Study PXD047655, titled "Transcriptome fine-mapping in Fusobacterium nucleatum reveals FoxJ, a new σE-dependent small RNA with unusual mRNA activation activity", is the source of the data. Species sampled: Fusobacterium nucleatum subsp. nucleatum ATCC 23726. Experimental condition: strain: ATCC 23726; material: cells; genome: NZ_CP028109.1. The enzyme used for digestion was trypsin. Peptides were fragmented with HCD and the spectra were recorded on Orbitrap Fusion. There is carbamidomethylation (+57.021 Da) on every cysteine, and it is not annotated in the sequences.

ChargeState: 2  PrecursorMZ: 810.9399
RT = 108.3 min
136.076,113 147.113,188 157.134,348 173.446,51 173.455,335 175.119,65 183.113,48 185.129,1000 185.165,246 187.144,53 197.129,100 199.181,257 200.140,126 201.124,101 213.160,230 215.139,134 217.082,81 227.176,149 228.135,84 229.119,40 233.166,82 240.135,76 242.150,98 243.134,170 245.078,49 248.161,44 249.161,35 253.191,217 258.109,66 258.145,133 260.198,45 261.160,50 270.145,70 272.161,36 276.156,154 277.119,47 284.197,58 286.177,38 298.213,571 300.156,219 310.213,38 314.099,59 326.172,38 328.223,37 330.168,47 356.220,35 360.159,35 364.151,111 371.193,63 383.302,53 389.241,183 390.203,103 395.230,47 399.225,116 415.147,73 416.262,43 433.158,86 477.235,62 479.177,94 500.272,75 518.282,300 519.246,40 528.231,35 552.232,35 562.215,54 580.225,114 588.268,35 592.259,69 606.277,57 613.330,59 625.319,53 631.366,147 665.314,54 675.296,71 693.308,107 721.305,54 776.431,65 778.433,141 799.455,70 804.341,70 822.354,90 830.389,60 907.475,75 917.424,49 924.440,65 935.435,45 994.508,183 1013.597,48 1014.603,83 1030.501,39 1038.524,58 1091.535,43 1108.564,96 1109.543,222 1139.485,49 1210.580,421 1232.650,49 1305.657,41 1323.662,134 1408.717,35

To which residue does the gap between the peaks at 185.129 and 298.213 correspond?
The observed gap, 113.084, agrees with the residue mass of leucine or isoleucine (L/I), 113.084.

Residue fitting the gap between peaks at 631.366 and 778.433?
Between the peaks lies a gap of 147.067, matching phenylalanine (F), for which the residue mass is 147.068.

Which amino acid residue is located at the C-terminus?
K = lysine.

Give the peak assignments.
185.129 b2+, 298.213 b3+, 1210.580 y10+, 157.134 a2+, 518.282 y4+, 199.181 internal-LL-CO, 1109.543 y9+, 147.113 y1+, 389.241 y3+, 994.508 y8+, 243.134 internal-IE, 276.156 y2+, 227.176 internal-LL, 631.366 y5+, 778.433 y6+, 1323.662 y11+, 215.139 internal-LT, 258.145 y2-H2O+, 364.151 internal-SEF, 390.203 internal-EFI, 197.129 internal-LT-H2O, 479.177 internal-DSEF, 433.158 internal-TDSE, 233.166 internal-FI-CO, 217.082 internal-TD, 907.475 y7+, 500.272 y4-H2O+, 477.235 internal-SEFI, 187.144 internal-LT-CO, 261.160 internal-FI, 1232.650 b11+, 330.168 internal-LTD, 277.119 internal-EF, 1091.535 y9-H2O+, 1305.657 y11-H2O+, 519.246 internal-EFIE, 310.213 internal-LLT-H2O, 328.223 internal-LLT, 356.220 internal-IEI

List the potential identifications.
- LALLTDSEFIEIEK: 99%

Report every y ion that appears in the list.
y1, y2, y3, y4, y5, y6, y7, y8, y9, y10 and y11.

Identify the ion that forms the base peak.
The signal at m/z 185.129 is annotated b2+: the first 2 residues (LA), charge 1+.

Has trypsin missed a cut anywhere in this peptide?
None.

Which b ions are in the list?
b2, b3 and b11.